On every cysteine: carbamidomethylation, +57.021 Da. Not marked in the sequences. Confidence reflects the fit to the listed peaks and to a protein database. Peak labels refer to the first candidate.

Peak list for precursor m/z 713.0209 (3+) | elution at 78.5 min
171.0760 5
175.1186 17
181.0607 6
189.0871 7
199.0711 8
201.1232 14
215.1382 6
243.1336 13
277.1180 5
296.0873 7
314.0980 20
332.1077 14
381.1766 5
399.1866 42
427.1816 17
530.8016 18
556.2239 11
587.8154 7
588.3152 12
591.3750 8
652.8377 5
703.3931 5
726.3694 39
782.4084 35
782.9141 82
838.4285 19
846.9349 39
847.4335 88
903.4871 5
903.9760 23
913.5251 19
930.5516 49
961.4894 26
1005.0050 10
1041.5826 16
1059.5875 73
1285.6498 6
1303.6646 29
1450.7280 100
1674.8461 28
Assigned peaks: 175.1186 y1+; 591.3750 y4+; 930.5516 y7+; 1059.5875 y8+; 587.8154 y9++; 1303.6646 y10+; 1450.7280 y11+; 782.4084 y12++; 846.9349 y13++; 903.4871 y14++; 332.1077 b3+; 703.3931 y5-NH3+; 913.5251 y7-NH3+; 1041.5826 y8-H2O+; 1285.6498 y10-H2O+; 1674.8461 y13-H2O+; 838.4285 y13-NH3++; 199.0711 b2-H2O+; 314.0980 b3-H2O+; 427.1816 b4-H2O+; 556.2239 b5-H2O+; 189.0871 a2+; 215.1382 int. IE-CO; 243.1336 int. IE; 277.1180 int. FE
Peptide matches:
1. ESDIELFEDEPIEFIRR | very high
Chemical formula: C95H145N23O33; Calculated monoisotopic mass: 2136.0375 Da; Share of listed intensity explained: 59%; Cleavages seen: 10 of 16; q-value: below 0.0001; From protein: Importin N-terminal domain-containing protein (SMACR_04482, A0A8S9A044); Precursor neutral mass: 2136.041 Da; Stretches of unproven order: E1-D3, P11-E13, F14-R16

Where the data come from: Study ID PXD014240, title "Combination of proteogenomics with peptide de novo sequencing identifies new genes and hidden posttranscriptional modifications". Sample species: Sordaria macrospora. Sample details: strain: R19027 (wild type); genotype: wild type; genome: PRJNA391581; material: mycelium; time: 7 days; medium: BMM liquid medium; method: trypsin digestion, pH 8. Digestion protease: trypsin.